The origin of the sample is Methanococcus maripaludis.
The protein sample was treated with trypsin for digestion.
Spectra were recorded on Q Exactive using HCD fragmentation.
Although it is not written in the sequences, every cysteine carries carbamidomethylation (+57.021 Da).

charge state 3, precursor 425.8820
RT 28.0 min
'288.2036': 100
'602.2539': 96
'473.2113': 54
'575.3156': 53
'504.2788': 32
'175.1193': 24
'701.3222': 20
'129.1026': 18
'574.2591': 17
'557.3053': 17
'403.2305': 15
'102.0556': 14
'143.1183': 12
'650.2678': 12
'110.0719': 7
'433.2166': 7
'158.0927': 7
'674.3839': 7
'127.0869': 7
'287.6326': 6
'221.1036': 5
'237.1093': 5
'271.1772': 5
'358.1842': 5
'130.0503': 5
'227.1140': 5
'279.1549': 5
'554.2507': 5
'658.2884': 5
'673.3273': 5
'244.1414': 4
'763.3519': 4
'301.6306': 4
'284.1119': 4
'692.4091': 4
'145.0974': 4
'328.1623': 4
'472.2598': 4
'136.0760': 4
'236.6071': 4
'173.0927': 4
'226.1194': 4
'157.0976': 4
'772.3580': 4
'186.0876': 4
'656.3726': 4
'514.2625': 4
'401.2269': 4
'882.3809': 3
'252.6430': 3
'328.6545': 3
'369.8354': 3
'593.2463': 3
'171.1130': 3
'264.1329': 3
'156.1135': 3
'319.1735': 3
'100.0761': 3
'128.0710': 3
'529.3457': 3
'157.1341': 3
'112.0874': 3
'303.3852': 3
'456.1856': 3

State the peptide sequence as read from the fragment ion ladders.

Converting the precursor at m/z 425.8820 (3+) to neutral mass gives 1274.624 Da.

y ions read from the C-terminal end; the starting point is water plus a proton (19.018):
y1 175.1193: +156.1015 = R
y2 288.2036: +113.0843 = L/I
y3 403.2305: +115.0269 = D
y4 504.2788: +101.0483 = T
y5 575.3156: +71.0368 = A
y6 674.3839: +99.0683 = V
Taking the last y ion from MH+ leaves 601.25 = an unread stretch

b ladder, starting at 1.007 for a proton, read from the N-terminus:
b2 244.1414: +243.1341 = a gap that could be D + K, or R + S
b3 358.1842: +114.0428 = N
b4 473.2113: +115.0271 = D
b5 602.2539: +129.0426 = E
b6 701.3222: +99.0683 = V
b7 772.3580: +71.0358 = A

Together the steps give (243.1341 Da)NDEVATDLR, with each open stretch written as its mass. Read L as L or I.

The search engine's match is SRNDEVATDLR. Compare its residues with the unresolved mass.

SR weighs 243.133, for the gap of 243.1341.
Whole peptide: calculated 1274.621 Da, measured 1274.624.

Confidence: confident, 99%
Annotation: 175.12 -> y1; 288.20 -> y2; 403.23 -> y3; 504.28 -> y4; 252.64 -> y4++; 575.32 -> y5; 674.38 -> y6; 244.14 -> b2; 358.18 -> b3; 473.21 -> b4; 237.11 -> b4++; 602.25 -> b5; 301.63 -> b5++; 701.32 -> b6; 772.36 -> b7; 158.09 -> y1-NH3; 271.18 -> y2-NH3; 557.31 -> y5-H2O; 279.15 -> y5-H2O++; 656.37 -> y6-H2O; 227.11 -> b2-NH3; 456.19 -> b4-NH3; 574.26 -> a5; 673.33 -> a6; 143.12 -> internal VA-CO; 145.10 -> internal AT-CO; 171.11 -> internal VA; 173.09 -> internal AT; 102.06 -> imm. E; 112.09 -> imm. R-NH3